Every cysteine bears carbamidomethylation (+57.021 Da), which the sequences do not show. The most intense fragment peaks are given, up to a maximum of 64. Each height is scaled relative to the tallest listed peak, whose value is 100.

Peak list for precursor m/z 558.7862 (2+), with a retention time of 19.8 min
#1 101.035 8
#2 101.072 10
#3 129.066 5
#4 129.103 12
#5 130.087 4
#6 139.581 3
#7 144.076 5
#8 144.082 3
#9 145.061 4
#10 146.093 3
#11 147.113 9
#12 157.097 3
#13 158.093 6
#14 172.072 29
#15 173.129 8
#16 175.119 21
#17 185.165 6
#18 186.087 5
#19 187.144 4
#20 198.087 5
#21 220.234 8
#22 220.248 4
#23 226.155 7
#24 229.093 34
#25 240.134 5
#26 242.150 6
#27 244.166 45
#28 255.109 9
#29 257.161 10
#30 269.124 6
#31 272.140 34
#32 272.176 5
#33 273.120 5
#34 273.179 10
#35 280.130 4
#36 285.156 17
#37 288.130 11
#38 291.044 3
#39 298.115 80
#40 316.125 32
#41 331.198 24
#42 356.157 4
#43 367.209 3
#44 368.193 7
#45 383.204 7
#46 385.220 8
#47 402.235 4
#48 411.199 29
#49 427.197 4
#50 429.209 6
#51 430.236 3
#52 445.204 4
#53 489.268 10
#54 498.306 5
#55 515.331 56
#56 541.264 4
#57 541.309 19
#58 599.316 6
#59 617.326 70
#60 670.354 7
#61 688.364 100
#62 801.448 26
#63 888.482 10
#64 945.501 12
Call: [Carbamyl]-GAGSIAGASASPK
Confidence: 90%
Other possibilities: -
Elemental formula: C45H77N15O18
Error: +0.7 ppm
Explained intensity: 70%
Cleavages seen: 11 of 12
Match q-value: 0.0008
Protein's organism: Homo sapiens
Residues the ladder does not order: G7-A8
Interpreted peaks: 147.113 y1; 244.166 y2; 331.198 y3; 402.235 y4; 489.268 y5; 617.326 y7; 688.364 y8; 801.448 y9; 888.482 y10; 945.501 y11; 101.035 b1; 172.072 b2; 229.093 b3; 316.125 b4; 429.209 b5; 129.103 y1-18; 130.087 y1-17; 226.155 y2-18; 272.140 y6-17(2+); 599.316 y7-18; 670.354 y8-18; 298.115 b4-18; 411.199 b5-18; 144.076 a2; 288.130 a4; 101.072 internal AG-28; 129.066 internal AG; 145.061 internal GS; 242.150 internal IAG

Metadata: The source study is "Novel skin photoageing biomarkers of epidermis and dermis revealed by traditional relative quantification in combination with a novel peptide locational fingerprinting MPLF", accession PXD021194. Sample: Homo sapiens. The sample: material: skin epidermis. Digest: trypsin. Which instrument and fragmentation? Q Exactive and HCD.